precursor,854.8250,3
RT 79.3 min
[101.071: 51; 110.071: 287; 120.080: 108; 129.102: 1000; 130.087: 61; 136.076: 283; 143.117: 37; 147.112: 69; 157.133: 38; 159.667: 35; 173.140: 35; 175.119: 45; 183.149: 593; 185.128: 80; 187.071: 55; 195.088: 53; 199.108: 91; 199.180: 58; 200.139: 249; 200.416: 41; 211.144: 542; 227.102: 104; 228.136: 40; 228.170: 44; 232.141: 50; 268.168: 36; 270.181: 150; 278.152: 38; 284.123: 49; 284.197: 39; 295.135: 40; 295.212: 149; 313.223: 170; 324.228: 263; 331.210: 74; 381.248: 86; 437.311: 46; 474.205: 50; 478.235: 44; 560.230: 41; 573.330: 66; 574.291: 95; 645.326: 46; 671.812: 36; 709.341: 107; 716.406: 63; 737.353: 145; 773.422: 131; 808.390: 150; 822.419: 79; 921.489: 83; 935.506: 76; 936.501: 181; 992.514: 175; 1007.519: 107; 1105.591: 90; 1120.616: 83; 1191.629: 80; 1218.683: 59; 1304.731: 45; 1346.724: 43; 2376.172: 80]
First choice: AKLPILGICLGHQLIALAYGGEVGR (confidence 0.99)
Theoretical neutral mass: 2561.4516 Da | Precursor mass error: +0.6 ppm | Explained intensity: 37% | Backbone bonds with an ion: 14 of 24 | From protein: GMP synthase [glutamine-hydrolyzing] subunit A (guaAA, Q58970) | Location: 68-92 | Organism: Methanocaldococcus jannaschii
Fragment ions: 101.07 -> immonium Q, 110.07 -> immonium H, 136.08 -> immonium Y, 175.12 -> y1, 200.14 -> b2, 232.14 -> y2, 284.20 -> internal-ILG, 295.21 -> b3-H2O, 313.22 -> b3, 324.23 -> internal-LPI, 331.21 -> y3, 381.25 -> internal-PILG, 437.31 -> internal-LPIL, 574.29 -> y6, 737.35 -> y7, 808.39 -> y8, 921.49 -> y9, 935.51 -> y18(2+), 992.51 -> y10, 1105.59 -> y11, 1218.68 -> y12, 1346.72 -> y13

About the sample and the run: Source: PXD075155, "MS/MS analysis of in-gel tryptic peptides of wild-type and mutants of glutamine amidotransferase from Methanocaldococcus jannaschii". Source species: Methanocaldococcus jannaschii. Sample conditions: material: purified recombinant glutamine amidotransferase, in-gel tryptic peptides; genotype: D110N substitution. Enzymatic digestion was performed using trypsin. Acquired on Q Exactive HF.